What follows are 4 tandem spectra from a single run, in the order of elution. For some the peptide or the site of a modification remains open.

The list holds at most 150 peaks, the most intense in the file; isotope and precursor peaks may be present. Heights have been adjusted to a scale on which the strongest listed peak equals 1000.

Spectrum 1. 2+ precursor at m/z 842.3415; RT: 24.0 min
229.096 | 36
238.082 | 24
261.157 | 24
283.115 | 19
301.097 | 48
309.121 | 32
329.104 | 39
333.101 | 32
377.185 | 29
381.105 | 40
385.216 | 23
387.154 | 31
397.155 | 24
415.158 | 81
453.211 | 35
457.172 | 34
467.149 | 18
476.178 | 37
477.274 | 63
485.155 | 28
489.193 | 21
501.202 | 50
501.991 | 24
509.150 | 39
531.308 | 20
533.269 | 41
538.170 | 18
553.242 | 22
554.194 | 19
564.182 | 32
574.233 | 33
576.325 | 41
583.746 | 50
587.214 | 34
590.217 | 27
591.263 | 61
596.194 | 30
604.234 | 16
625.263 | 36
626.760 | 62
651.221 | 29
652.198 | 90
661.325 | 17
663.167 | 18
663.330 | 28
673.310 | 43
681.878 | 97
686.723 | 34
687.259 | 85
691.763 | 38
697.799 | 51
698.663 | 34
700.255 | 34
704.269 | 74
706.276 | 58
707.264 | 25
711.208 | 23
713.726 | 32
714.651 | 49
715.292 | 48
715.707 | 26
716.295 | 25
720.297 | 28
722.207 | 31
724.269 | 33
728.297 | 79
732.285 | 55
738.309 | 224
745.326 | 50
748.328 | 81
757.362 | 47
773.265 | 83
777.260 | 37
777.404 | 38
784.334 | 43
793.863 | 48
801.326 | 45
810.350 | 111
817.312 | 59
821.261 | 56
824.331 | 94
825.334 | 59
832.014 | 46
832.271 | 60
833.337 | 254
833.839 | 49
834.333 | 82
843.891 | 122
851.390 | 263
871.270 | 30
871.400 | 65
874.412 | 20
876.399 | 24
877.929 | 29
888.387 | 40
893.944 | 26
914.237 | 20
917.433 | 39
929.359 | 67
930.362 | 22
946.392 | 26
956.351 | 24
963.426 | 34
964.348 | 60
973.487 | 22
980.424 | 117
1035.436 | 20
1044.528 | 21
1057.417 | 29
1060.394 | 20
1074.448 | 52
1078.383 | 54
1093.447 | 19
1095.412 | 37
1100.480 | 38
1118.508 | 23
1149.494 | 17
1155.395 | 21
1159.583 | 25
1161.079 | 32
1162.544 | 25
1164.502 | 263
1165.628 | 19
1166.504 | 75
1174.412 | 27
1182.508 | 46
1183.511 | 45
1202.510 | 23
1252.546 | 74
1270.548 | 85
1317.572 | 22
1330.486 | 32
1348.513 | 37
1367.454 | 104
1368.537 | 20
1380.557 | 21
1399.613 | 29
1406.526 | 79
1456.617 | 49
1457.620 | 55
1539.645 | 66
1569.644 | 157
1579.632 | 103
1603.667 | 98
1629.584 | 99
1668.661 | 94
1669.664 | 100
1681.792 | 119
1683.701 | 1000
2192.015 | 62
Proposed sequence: NNGESW[Oxidation]ELM[Oxidation]DSAGNK
P(correct): 0.75
Precursor neutral mass: 1682.668 Da
Peaks accounted for:
m/z 261.157: y2
m/z 591.263: y6
m/z 738.309: y7
m/z 851.390: y8
m/z 980.424: y9
m/z 1182.508: y10
m/z 728.297: y13(2+)
m/z 1569.644: y14
m/z 229.096: b2
m/z 415.158: b4
m/z 704.269: b6
m/z 946.392: b8
m/z 720.297: y7-H2O
m/z 963.426: y9-NH3
m/z 1118.508: y10-CH4SO
m/z 1164.502: y10-H2O
m/z 626.760: y11-NH3(2+)
m/z 1380.557: y12-H2O
m/z 485.155: b5-NH3
m/z 929.359: b8-NH3
m/z 1348.513: b12-H2O
m/z 1406.526: b13-NH3
m/z 810.350: parent-CH4SO(2+)
m/z 833.337: parent-H2O(2+)
m/z 476.178: internal GESW[Oxidation]
m/z 833.839: parent-H2O(2+) 13C
m/z 834.333: parent-H2O(2+) 13C2
m/z 930.362: b8-NH3 13C
m/z 1183.511: y10 13C

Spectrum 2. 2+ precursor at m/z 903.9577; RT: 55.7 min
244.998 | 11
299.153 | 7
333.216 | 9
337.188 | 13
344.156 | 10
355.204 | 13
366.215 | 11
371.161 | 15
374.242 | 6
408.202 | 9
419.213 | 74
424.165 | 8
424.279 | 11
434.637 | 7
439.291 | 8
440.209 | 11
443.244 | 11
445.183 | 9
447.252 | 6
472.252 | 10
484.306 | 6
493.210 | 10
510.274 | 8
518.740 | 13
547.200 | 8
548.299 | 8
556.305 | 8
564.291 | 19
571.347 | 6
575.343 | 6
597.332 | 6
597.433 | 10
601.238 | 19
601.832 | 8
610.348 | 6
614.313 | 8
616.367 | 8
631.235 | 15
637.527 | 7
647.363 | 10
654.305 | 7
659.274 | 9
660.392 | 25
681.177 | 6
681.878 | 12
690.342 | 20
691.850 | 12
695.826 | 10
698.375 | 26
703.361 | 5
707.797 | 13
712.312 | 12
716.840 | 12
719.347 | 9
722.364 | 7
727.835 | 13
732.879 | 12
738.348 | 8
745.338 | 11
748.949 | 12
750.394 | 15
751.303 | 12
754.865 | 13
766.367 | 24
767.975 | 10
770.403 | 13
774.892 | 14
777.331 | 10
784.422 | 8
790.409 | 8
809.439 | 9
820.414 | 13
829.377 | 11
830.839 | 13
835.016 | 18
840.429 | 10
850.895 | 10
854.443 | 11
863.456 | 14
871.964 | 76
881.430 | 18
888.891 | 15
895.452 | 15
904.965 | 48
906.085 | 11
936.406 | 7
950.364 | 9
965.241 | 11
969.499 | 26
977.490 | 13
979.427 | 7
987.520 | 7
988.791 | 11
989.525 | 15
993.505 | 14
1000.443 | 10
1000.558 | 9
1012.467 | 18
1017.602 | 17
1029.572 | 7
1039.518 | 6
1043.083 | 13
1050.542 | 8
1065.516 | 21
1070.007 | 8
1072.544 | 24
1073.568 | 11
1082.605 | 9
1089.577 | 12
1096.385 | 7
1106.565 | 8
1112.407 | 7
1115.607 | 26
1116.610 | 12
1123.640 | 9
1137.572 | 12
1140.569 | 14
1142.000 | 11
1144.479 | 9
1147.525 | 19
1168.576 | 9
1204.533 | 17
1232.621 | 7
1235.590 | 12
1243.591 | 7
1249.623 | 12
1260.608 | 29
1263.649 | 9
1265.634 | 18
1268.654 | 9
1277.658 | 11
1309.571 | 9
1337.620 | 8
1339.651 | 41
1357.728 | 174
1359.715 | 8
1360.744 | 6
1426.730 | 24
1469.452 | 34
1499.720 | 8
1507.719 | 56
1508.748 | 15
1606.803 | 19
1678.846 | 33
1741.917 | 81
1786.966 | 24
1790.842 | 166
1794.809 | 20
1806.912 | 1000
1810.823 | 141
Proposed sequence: SLVNQQSFQDIKPM[Oxidation]R
P(correct): 0.40
Other possibilities: SLVNQQSFQDIKP[Oxidation]MR [0.05]
The site of the modification is ambiguous.
Precursor neutral mass: 1805.901 Da
Peaks accounted for for the leading candidate:
m/z 419.213: y3
m/z 660.392: y5
m/z 1050.542: y8
m/z 1137.572: y9
m/z 1265.634: y10
m/z 1507.719: y12
m/z 1606.803: y13
m/z 1147.525: b10
m/z 1260.608: b11
m/z 1073.568: y9-CH4SO
m/z 1243.591: b11-NH3
m/z 1232.621: a11
m/z 871.964: parent-CH4SO(2+)
m/z 895.452: parent-NH3(2+)
m/z 1806.912: parent

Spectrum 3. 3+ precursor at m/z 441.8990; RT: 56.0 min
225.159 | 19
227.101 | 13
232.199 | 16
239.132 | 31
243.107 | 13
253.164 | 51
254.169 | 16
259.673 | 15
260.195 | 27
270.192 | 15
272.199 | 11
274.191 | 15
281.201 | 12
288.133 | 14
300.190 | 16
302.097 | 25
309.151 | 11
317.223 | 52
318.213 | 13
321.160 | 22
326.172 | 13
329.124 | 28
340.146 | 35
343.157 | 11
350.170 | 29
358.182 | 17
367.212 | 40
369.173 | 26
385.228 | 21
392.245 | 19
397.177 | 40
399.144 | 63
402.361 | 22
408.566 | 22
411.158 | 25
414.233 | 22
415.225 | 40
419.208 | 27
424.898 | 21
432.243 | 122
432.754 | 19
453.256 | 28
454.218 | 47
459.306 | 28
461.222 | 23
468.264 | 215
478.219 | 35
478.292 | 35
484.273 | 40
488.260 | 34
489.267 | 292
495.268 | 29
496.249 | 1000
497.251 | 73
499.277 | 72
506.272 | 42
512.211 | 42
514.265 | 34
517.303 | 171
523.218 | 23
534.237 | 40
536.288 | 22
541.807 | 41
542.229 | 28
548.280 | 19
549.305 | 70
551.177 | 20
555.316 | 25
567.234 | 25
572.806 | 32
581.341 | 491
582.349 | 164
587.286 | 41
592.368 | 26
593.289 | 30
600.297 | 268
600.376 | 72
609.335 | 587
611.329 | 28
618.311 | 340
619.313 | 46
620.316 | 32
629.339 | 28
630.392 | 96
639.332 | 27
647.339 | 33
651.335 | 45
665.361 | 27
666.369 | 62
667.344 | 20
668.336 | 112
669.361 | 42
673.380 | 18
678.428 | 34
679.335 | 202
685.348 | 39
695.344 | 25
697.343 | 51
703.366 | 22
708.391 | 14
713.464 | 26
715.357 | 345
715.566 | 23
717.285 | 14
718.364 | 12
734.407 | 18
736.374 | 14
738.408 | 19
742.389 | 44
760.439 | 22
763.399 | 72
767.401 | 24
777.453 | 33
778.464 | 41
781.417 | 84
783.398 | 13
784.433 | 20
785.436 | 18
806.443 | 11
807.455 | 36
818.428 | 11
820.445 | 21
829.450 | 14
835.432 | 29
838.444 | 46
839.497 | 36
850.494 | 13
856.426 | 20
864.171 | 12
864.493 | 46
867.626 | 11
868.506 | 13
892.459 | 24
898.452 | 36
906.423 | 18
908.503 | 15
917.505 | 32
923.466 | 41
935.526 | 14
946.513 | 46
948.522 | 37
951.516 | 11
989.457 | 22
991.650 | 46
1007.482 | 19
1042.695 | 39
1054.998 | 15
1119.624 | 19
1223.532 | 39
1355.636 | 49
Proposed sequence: [Glu->pyro-Glu]-EDLRLPEGDLGK
P(correct): 0.65
Precursor neutral mass: 1322.675 Da
Peaks accounted for:
m/z 317.223: y3
m/z 432.243: y4
m/z 489.267: y5
m/z 618.311: y6
m/z 715.357: y7
m/z 358.182: y7(2+)
m/z 340.146: b3
m/z 496.249: b4
m/z 609.335: b5
m/z 835.432: b7
m/z 892.459: b8
m/z 1007.482: b9
m/z 300.190: y3-NH3
m/z 414.233: y4-H2O
m/z 415.225: y4-NH3
m/z 600.297: y6-H2O
m/z 697.343: y7-H2O
m/z 484.273: y9-NH3(2+)
m/z 989.457: b9-H2O
m/z 581.341: a5
m/z 227.101: internal PE
m/z 270.192: internal LR
m/z 302.097: internal EGD
m/z 497.251: b4 13C
m/z 582.349: a5 13C
m/z 619.313: y6 13C
m/z 620.316: y6 13C2

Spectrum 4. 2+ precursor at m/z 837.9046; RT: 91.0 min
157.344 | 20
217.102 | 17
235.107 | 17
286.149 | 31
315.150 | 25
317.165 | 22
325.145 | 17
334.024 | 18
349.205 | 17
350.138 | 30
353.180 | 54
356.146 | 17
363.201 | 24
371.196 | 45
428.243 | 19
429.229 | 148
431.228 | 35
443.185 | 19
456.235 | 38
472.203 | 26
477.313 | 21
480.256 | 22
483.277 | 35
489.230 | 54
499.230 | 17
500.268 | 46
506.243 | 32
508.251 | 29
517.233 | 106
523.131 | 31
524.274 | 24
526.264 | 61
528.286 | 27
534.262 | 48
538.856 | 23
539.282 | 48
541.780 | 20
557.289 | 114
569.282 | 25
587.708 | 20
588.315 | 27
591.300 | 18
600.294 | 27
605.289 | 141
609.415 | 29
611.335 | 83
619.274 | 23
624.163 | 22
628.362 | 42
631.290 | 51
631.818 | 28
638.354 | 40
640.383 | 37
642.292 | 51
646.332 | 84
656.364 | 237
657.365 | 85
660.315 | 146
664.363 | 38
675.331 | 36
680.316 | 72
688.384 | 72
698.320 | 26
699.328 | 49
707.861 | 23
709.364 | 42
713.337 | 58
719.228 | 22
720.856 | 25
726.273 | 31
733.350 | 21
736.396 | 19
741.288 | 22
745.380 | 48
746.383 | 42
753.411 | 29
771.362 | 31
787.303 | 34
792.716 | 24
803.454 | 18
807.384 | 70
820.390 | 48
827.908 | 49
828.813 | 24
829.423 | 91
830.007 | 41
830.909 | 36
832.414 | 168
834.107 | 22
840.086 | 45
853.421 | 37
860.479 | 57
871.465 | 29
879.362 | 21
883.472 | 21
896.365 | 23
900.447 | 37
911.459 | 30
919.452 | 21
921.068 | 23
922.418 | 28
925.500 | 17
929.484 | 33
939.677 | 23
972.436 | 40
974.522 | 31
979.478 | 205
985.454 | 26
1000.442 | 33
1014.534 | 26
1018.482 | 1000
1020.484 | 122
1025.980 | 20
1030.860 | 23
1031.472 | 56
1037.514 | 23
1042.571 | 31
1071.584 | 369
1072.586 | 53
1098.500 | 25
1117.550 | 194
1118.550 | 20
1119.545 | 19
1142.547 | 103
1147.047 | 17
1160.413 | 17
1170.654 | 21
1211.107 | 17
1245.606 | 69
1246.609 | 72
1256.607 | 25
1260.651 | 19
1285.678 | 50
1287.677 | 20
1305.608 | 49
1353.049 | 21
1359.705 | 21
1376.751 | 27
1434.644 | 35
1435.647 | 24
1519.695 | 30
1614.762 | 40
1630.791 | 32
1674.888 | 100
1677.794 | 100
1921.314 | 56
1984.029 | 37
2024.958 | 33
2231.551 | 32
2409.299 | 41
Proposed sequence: SLDIQVPNFPADETK selected as M+1
P(correct): 0.65
Precursor neutral mass: 1673.795 Da (M+1 peak)
Peaks accounted for:
m/z 660.315: y6
m/z 807.384: y7
m/z 1018.482: y9
m/z 1117.550: y10
m/z 1245.606: y11
m/z 429.229: b4
m/z 557.289: b5
m/z 656.364: b6
m/z 753.411: b7
m/z 1014.534: b9
m/z 539.282: b5-H2O
m/z 638.354: b6-H2O
m/z 736.396: b7-NH3
m/z 628.362: a6
m/z 657.365: b6 13C
m/z 1118.550: y10 13C
m/z 1119.545: y10 13C2
m/z 1246.609: y11 13C

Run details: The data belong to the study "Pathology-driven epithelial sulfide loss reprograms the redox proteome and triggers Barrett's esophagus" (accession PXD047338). Source organism: Homo sapiens. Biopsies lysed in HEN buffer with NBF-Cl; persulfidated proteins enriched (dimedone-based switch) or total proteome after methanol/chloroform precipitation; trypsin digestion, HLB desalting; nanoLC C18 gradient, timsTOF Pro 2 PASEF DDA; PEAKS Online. Recorded for this sample: material: esophageal biopsy. Protease for the digest: trypsin. The measurements were made on timsTOF Pro 2.